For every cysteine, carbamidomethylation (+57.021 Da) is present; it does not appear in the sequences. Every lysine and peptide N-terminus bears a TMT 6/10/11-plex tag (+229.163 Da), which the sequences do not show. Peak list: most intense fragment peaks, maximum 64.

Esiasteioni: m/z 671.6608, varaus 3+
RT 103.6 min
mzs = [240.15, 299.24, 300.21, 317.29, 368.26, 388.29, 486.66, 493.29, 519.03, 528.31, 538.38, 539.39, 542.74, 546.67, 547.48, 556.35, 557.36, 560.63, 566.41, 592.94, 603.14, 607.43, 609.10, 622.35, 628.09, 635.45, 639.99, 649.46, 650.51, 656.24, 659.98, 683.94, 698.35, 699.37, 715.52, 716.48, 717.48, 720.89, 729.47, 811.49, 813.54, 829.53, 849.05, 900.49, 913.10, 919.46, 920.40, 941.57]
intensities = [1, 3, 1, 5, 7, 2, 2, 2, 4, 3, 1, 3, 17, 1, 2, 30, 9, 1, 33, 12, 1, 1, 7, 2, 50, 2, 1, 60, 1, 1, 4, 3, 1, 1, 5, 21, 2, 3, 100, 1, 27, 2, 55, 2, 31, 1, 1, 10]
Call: CHACLNQALCPAAQGL (almost certain)
Chemical formula: C80[13C]4H138N25[15N]O25S3 | Share of listed intensity explained: 68% | Backbone bonds with an ion: 8 of 15 | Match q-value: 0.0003 | Source protein: Endonuclease III-like protein 1 (NTHL1, P78549) | Protein positions: 289-304 | Protein's organism: Homo sapiens
Fragment ions:
y3-H2O+ 299.24
y3+ 317.29
y4+ 388.29
b6++ 493.29
y6-NH3+ 539.39
y6+ 556.35
b8++ 592.94
b9++ 649.46
y7+ 716.48
y7+ 13C 717.48
b10++ 729.47
b12++ 813.54
y8+ 829.53
b13++ 849.05
b14++ 913.10
b15++ 941.57

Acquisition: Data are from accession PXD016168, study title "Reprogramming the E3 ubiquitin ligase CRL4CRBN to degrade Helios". Organism of origin: Homo sapiens. Experimental condition: run type: fraction series; strain: Jurkat; material: cells; health: T-cell acute lymphoblastic leukemia cell line; time: 4 hours; tmt channels: vehicle (DMSO) x3, ALV1 1 µM, ALV2 1 µM; fraction: 13. Digestion of the proteins employed trypsin. Instrument: Orbitrap Fusion Lumos, CID. MS2 resolution: low (0.5 m/z tolerance).